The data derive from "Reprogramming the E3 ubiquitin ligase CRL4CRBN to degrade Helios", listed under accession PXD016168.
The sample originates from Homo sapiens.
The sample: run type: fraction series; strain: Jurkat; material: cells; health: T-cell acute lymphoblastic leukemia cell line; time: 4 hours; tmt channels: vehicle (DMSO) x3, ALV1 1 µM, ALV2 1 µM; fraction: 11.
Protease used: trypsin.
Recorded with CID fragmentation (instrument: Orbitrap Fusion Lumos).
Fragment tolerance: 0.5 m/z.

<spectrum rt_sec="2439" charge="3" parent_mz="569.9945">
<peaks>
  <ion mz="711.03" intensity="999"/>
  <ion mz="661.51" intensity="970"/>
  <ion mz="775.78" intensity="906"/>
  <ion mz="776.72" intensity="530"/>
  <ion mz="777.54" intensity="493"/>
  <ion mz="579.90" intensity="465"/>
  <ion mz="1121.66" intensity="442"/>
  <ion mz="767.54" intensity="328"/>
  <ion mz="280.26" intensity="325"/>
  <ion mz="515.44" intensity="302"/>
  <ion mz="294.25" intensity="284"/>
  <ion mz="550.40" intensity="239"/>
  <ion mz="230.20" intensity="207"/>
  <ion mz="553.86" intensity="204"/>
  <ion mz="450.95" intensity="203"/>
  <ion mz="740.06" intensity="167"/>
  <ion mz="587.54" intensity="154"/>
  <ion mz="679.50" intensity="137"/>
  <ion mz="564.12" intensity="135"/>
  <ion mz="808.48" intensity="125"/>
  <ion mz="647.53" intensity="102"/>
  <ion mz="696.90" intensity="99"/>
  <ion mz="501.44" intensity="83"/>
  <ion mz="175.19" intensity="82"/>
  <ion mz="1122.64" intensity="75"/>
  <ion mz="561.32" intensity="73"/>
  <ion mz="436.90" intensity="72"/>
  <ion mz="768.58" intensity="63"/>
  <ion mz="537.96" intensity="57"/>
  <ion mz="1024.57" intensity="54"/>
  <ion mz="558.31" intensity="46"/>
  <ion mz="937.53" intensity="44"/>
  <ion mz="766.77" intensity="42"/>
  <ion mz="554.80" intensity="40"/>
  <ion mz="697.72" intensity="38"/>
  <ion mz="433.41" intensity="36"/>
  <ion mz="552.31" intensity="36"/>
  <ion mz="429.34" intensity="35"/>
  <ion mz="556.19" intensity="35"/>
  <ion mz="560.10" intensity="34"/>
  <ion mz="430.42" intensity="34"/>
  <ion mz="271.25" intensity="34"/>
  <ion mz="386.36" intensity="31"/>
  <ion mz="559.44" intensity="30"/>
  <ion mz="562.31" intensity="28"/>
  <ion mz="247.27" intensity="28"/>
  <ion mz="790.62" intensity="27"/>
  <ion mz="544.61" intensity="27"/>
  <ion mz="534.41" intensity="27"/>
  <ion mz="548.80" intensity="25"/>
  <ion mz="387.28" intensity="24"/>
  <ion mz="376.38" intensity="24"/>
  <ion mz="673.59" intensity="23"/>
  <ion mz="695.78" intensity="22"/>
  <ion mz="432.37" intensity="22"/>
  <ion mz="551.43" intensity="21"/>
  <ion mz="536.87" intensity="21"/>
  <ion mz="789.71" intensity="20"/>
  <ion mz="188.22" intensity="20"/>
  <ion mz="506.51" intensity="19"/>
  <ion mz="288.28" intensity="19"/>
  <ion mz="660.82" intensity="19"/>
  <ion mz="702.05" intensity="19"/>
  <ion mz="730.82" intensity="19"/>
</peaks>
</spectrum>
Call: [TMT6plex]-K[TMT6plex]PSEEEYVIR
P(correct): 99%
Molecular formula: C71[13C]8H128N16[15N]2O23
Monoisotopic mass: 1706.9609 Da
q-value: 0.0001
From protein: Rho guanine nucleotide exchange factor 6 (ARHGEF6, Q15052)
Location: 638-647
Taxon: Homo sapiens
Measured neutral mass: 1706.962 Da
Residues whose order the peaks leave open: none
Ion assignments: y1 (175.19) | y2-17 (271.25) | y2 (288.28) | b1^2 (294.25) | b3^2 (386.36) | b4^2 (450.95) | b5^2 (515.44) | y4 (550.40) | y4 13C (551.43) | y9-18^2 (552.31) | y9^2 (561.32) | precursor-18^3 (564.12) | b6^2 (579.90) | b1 (587.54) | b7^2 (661.51) | y5 (679.50) | b8^2 (711.03) | b9^2 (767.54) | y6 (808.48) | y7 (937.53) | y8 (1024.57) | y9 (1121.66) | y9 13C (1122.64)